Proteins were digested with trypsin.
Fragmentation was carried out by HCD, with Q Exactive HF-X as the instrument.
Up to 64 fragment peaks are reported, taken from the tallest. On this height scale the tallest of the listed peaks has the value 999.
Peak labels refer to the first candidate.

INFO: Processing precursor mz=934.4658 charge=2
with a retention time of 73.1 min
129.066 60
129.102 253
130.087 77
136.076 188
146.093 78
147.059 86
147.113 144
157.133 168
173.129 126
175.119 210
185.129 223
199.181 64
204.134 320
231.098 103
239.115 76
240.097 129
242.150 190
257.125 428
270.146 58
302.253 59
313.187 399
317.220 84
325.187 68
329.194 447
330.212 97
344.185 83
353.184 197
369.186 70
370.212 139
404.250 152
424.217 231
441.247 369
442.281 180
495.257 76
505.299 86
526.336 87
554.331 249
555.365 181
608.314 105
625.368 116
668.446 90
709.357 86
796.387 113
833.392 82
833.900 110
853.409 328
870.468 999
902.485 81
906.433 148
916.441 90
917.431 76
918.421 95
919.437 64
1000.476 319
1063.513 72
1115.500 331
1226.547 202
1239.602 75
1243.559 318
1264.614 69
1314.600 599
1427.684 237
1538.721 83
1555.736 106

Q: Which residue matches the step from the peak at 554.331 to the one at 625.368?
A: Peak-to-peak difference 71.037; matches alanine (A), residue mass 71.037.

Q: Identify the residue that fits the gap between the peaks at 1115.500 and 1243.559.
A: The step is 128.059; glutamine (Q) has residue mass 128.059 and matches it.

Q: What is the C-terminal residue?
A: The residue is lysine (K).

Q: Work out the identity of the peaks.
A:
* 129.10 = y1-H2O
* 130.09 = y1-NH3
* 147.11 = y1
* 157.13 = a2
* 185.13 = b2
* 204.13 = y2
* 242.15 = internal LQ
* 257.13 = internal QQ
* 313.19 = b3
* 317.22 = y3
* 404.25 = y4
* 424.22 = b4-NH3
* 441.25 = b4
* 505.30 = y5
* 526.34 = a5
* 554.33 = b5
* 608.31 = y6
* 625.37 = b6
* 709.36 = y7
* 796.39 = y8
* 833.39 = y16-H2O++
* 833.90 = y16-NH3++
* 853.41 = y9
* 1000.48 = y10
* 1115.50 = y11
* 1226.55 = y12-NH3
* 1243.56 = y12
* 1314.60 = y13
* 1427.68 = y14
* 1538.72 = y15-NH3
* 1555.74 = y15

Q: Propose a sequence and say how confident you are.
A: ALQQLAQDFGSTCTSIGK (secure, 99%)

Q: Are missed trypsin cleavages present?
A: None were missed.

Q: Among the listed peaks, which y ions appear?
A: y1, y2, y3, y4, y5, y6, y7, y8, y9, y10, y11, y12, y13, y14 and y15.